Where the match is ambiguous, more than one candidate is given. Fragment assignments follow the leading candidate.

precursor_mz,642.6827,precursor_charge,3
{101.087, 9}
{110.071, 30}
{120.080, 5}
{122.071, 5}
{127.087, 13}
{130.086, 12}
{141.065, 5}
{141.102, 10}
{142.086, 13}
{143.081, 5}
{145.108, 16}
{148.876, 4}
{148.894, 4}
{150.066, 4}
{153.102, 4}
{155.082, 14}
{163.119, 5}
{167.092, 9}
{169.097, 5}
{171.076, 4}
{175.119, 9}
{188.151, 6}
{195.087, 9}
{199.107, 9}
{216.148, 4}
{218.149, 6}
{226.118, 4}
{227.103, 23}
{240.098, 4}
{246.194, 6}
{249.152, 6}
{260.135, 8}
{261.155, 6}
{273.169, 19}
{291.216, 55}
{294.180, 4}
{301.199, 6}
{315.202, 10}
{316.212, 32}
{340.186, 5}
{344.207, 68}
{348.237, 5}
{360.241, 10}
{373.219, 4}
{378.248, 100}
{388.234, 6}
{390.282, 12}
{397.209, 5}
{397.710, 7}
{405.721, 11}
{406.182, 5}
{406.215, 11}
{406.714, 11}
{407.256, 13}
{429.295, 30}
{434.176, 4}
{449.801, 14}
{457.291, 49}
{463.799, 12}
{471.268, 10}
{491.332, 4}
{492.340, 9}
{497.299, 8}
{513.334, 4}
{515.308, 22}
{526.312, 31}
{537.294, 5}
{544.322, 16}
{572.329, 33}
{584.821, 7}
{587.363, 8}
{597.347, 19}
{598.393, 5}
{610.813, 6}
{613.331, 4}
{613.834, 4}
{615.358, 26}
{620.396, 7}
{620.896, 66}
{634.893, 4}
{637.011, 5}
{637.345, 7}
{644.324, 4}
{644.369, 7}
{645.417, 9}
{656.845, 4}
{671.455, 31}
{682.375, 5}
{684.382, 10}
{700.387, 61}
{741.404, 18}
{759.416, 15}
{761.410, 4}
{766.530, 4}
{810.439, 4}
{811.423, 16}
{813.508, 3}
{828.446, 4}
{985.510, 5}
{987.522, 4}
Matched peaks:
| m/z | ion |
|---|---|
| 378.25 | y2 |
| 344.21 | b3 |
| 700.39 | y6 |
| 291.22 | y1 |
| 457.29 | b4 |
| 572.33 | y4 |
| 316.21 | a3 |
| 526.31 | b5-H2O |
| 429.30 | a4 |
| 110.07 | Imm-H |
| 615.36 | b6 |
| 227.10 | internal-PE |
| 515.31 | y3 |
| 273.17 | b2 |
| 597.35 | b6-H2O |
| 741.40 | b8-H2O |
| 145.11 | intact tag |
| 811.42 | y7-NH3 |
| 544.32 | b5 |
| 759.42 | b8 |
| 155.08 | internal-GP |
| 127.09 | internal-GP-CO |
| 406.71 | y7-NH3^2+i |
| 406.22 | y7-NH3^2 |
| 405.72 | y7-H2O^2 |
| 360.24 | y2-H2O |
| 471.27 | y8^2 |
| 684.38 | b7-H2O |
| 199.11 | internal-PE-CO |
| 167.09 | internal-GH-CO |
| 195.09 | internal-GH |
| 497.30 | y3-H2O |
| 587.36 | a6 |
| 637.35 | parent-NH3^3+i |
| 188.15 | a1 |
| 249.15 | y3-H2O^2 |
| 682.38 | y6-H2O |
| 397.21 | internal-GPEL |
| 340.19 | internal-PEL |
| 985.51 | b10 |
| 637.01 | parent-NH3^3 |
| 810.44 | y7-H2O |
| 216.15 | b1 |
| 828.45 | y7 |
Leading candidate: (itraq4)-AGAISASGPELQGAGHSK(itraq4) (very high, 99%)
Calculated monoisotopic mass: 1925.0210 Da
Mass error: +2.7 ppm
Bonds covered: 14 of 17
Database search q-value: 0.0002
Taxon: Homo sapiens
Precursor neutral mass: 1925.026 Da

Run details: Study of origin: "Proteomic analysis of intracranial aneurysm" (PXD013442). Sample: Homo sapiens. Sample details: material: brain vessel tissue; groups in itraq mix: control and three intracranial aneurysm subgroups (pooled). The sample was digested using trypsin. MS instrument: LTQ Orbitrap | fragmentation: HCD.